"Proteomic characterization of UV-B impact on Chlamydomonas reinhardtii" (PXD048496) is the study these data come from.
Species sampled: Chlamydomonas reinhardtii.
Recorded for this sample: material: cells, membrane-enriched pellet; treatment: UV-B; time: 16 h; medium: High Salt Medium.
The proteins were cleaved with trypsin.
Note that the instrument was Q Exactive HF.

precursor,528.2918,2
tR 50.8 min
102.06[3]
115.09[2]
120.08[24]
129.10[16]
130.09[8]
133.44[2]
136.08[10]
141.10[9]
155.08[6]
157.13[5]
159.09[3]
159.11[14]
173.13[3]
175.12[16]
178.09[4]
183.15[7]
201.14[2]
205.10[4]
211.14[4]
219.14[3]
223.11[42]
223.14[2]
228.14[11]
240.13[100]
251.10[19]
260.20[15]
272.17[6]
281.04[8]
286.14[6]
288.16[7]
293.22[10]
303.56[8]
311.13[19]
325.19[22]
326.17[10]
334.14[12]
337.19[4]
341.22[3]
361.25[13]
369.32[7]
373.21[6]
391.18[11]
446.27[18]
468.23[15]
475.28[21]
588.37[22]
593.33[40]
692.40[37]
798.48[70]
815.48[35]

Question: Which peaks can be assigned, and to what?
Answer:
m/z 102.06: imm. E
m/z 120.08: imm. F
m/z 129.10: y1-18
m/z 130.09: y1-17
m/z 136.08: imm. Y
m/z 223.11: a2
m/z 251.10: b2
m/z 260.20: y2
m/z 288.16: y5-18^2
m/z 334.14: internal-FGE
m/z 446.27: y4
m/z 593.33: y5
m/z 692.40: y6

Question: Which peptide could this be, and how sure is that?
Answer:
1. SYIVFGELK [99%]

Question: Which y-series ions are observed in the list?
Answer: y2, y4, y5 and y6.

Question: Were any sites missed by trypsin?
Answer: None were missed.

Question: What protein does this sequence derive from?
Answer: Fatty acid photodecarboxylase, chloroplastic (FAP, A8JHB7), residues 426 to 434.

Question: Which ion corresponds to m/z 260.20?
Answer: Peak at m/z 260.20, assigned y2: the last 2 residues (LK), charge 1+.